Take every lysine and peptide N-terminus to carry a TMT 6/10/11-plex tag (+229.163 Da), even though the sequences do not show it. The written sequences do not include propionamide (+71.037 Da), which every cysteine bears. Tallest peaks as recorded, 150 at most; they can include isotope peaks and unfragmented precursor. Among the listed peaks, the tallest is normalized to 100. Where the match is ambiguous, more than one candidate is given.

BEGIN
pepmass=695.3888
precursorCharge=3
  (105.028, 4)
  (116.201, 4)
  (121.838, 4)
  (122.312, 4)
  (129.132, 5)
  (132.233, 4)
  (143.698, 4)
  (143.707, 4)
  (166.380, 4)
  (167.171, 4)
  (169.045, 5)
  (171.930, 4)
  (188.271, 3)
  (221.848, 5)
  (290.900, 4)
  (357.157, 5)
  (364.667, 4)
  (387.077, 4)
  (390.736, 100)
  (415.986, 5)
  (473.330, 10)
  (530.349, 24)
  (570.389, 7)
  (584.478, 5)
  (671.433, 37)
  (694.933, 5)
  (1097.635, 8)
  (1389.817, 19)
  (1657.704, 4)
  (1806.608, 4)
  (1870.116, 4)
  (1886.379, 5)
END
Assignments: 473.330 y2 +PK | 530.349 y3 +G | 570.389 b3 +LNI | 671.433 b4 +T | 1097.635 b9 | 357.157 int. GNNA | 129.132 reporter
ID: LNITPNSGATGNNAGPK [highly likely, 90%]
Modifications: only the fixed ones; Elemental formula: C83[13C]8H152N24[15N]2O29; Calculated monoisotopic mass: 2083.1428 Da; Precursor mass error: +0.9 ppm; Bonds covered: 5 of 16; Protein match: Protein NDRG1 (Ndrg1, Q62433); Taxon: Mus musculus; Neutral mass: 2083.145 Da

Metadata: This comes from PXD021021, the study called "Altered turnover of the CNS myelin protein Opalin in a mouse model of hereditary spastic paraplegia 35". Taxonomy: Mus musculus. Sample details: material: brain myelin; mixed conditions: wild type and FA2H knockout at 6, 13 and 17 months. The proteins had been digested by trypsin. The peptides were measured on LTQ Orbitrap Velos. Note that fragments of known charge are reported as if singly charged.